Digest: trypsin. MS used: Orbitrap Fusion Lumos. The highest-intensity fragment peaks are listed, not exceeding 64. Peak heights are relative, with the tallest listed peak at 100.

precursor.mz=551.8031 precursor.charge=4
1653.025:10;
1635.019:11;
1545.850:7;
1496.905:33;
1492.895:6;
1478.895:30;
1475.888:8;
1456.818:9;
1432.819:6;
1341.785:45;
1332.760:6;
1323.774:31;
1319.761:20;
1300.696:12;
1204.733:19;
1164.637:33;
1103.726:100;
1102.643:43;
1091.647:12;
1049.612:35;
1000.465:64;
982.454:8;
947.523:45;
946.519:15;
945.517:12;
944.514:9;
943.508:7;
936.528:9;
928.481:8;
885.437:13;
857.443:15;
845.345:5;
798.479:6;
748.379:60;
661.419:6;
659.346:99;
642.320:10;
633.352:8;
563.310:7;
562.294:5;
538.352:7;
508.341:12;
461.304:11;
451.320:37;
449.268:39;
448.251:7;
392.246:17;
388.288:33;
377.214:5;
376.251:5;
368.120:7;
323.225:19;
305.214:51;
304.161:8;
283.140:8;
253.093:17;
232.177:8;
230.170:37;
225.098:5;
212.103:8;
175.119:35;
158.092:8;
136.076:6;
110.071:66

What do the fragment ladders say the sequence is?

Since the precursor at m/z 551.8031 has charge 4+, its neutral mass is 2203.183 Da.

Reading the y ions from the C-terminus, with water plus a proton (19.018) as the start:
y1 175.119: +156.101 = R
y3 377.214: +202.095 = tentatively A + M, or T + T, order unknown
y4 448.251: +71.037 = A
y5 562.294: +114.043 = N
y6 659.346: +97.052 = P
y7 1091.647: +432.301 = K(+304.21)
y8 1204.733: +113.086 = L/I
y9 1319.761: +115.028 = D
y10 1456.818: +137.057 = H
What remains between the final y ion and the whole peptide (MH+)? 747.37 = a gap, not read here

b ions in order from the N-terminus, measured from a proton (1.007):
b1 392.246: +391.239 = S with the terminal +304.21
b2 449.268: +57.022 = G
b4 633.352: +184.084 = tentatively P + S, order unknown
b5 748.379: +115.027 = D
b6 885.437: +137.058 = H
b7 1000.465: +115.028 = D
b9 1545.850: +545.385 = tentatively K(+304.21) + L/I, order unknown

So far the sequence reads (tmtpro)-SG[gap 184.084]DHDLK(tmtpro)PNA[gap 202.095]R, with masses in place of the unread parts. Read L as L or I.

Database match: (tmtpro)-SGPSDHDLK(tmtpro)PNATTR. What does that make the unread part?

184.084 Da is PS, whose residues add up to 184.085.
202.095 Da is TT, whose residues add up to 202.095.
Peptide mass: 2203.184 Da (calculated).

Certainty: secure
Ion assignments:
imm. H	110.071
y1-NH3	158.092
y1	175.119
int PNA	283.140
tag ion	305.214
int DHD	368.120
y3	377.214
b1	392.246
y4	448.251
b2	449.268
y5	562.294
b4	633.352
y6-NH3	642.320
y6	659.346
int DLK(tmtpro)	661.419
b5	748.379
int HDLK(tmtpro)	798.479
a6	857.443
b6	885.437
b7-H2O	982.454
b7	1000.465
y7	1091.647
y8	1204.733
y9	1319.761
y10	1456.818
b9	1545.850